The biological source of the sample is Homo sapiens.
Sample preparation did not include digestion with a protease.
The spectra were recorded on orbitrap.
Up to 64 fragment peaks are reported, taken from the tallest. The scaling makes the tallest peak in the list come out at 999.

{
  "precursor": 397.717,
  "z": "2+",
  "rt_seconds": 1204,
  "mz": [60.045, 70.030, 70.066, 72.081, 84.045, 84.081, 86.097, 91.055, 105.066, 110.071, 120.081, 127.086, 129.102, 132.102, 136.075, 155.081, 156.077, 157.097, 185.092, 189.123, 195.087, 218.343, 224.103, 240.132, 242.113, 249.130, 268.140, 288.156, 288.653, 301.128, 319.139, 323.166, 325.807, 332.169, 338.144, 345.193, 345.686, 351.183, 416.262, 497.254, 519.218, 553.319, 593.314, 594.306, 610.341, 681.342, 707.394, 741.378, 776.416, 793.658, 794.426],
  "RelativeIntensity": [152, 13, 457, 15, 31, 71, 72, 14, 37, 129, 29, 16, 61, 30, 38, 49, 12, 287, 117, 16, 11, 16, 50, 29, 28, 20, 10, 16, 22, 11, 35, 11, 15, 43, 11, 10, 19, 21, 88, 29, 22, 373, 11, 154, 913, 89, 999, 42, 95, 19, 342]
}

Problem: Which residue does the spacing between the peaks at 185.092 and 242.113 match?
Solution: The residue mass of glycine (G) is 57.021, which matches the gap of 57.021.

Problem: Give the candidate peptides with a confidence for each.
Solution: SPGHRAGL, confident

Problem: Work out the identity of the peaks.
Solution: a(1) 60.05, imm P 70.07, imm L/I 86.10, imm H 110.07, internal PG-CO 127.09, y(1) 132.10, internal PG 155.08, a(2) 157.10, b(2) 185.09, y(2) 189.12, internal GH 195.09, b(3)-H2O 224.10, b(3) 242.11, b(5)++ 268.14, b(7)-H2O++ 323.17, b(7)++ 332.17, y(7)-NH3++ 345.69, y(4) 416.26, y(5) 553.32, y(6)-NH3 593.31, y(6) 610.34, y(7) 707.39, prec 794.43

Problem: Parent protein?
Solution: Golgi reassembly-stacking protein 2 (GORASP2, Q9H8Y8), residues 26 to 33.

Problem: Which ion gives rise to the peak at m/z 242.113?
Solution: It is b(3) at m/z 242.113: the first 3 residues (SPG), charge 1+.